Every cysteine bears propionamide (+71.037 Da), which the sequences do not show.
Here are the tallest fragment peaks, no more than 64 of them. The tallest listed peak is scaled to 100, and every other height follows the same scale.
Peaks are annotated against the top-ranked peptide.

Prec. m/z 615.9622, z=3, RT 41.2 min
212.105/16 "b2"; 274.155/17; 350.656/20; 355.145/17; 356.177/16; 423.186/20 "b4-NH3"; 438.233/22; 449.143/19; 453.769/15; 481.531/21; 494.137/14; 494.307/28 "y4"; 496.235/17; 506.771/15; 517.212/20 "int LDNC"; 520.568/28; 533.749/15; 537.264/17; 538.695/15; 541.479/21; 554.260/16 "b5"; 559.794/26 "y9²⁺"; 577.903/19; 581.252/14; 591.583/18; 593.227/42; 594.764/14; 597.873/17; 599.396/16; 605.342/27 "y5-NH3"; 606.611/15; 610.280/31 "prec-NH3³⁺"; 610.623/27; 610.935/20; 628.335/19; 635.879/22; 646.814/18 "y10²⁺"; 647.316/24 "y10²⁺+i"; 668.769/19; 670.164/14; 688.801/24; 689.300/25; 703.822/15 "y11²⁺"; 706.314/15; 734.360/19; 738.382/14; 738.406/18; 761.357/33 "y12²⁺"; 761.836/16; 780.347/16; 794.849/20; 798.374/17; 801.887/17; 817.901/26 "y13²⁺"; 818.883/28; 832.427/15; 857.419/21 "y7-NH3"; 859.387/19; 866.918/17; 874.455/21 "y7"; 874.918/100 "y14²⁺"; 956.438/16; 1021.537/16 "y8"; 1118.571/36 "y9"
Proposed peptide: PNLDNCPFHDQPHLK
Assignment confidence: 99%
Modifications: only the fixed ones
Calculated monoisotopic mass: 1844.8628 Da
Precursor mass error: +1.1 ppm
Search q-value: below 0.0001
Organism: Homo sapiens
Neutral mass: 1844.865 Da
Stretches of unproven order: H9-Q11, P12-K15

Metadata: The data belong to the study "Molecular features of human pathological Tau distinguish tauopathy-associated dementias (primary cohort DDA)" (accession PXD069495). Biological source: Homo sapiens. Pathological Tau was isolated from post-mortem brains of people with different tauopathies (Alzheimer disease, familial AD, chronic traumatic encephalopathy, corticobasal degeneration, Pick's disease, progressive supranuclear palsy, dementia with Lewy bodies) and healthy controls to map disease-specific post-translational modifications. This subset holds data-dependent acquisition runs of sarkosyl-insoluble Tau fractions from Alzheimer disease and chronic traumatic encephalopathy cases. Conditions of this sample: material: cerebral cortex; clinical group: Alzheimer disease; extract: sarkosyl-insoluble fraction. Peptides were generated by digestion with trypsin. The instrument in this experiment was timsTOF Pro.